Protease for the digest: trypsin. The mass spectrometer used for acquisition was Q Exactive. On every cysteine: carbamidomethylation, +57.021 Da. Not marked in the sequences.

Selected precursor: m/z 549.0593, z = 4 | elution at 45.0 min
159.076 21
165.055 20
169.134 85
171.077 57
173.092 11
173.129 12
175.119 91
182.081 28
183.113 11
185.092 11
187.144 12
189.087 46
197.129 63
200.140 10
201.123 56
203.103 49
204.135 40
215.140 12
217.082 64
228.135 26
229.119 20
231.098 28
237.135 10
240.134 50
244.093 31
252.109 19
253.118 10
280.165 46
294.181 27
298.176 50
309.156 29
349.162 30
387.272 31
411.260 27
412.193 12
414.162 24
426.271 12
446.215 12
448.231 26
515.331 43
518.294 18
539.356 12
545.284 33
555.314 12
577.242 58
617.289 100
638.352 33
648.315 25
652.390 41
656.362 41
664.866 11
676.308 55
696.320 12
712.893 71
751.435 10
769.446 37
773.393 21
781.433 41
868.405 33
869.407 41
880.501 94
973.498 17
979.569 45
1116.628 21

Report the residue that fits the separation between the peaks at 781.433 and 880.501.
For a gap of 99.068, the match is valine (V), with residue mass 99.068.

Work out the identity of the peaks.
* 175.119 = y1 +R
* 387.272 = y3 +IV
* 515.331 = y4 +Q
* 652.390 = y5 +H
* 781.433 = y6 +E
* 880.501 = y7 +V
* 979.569 = y8 +V
* 1116.628 = y9 +H
* 712.893 = y12++ +PPN
* 231.098 = b2 +TE
* 555.314 = b5 +KPV
* 656.362 = b6 +T
* 769.446 = b7 +L
* 638.352 = b6-H2O
* 751.435 = b7-H2O
* 203.103 = a2
* 280.165 = int. PVT-H2O
* 298.176 = int. PVT
* 309.156 = int. PPN
* 349.162 = int. PNH
* 411.260 = int. PVTL
* 426.271 = int. KPVT
* 446.215 = int. PPNH
* 448.231 = int. PNHV
* 545.284 = int. PPNHV

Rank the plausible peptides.
TEKPVTLPPNHVVEHQIVR, probability 99%

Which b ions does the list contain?
b2, b5, b6 and b7.

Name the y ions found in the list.
y1, y3, y4, y5, y6, y7, y8, y9 and y12.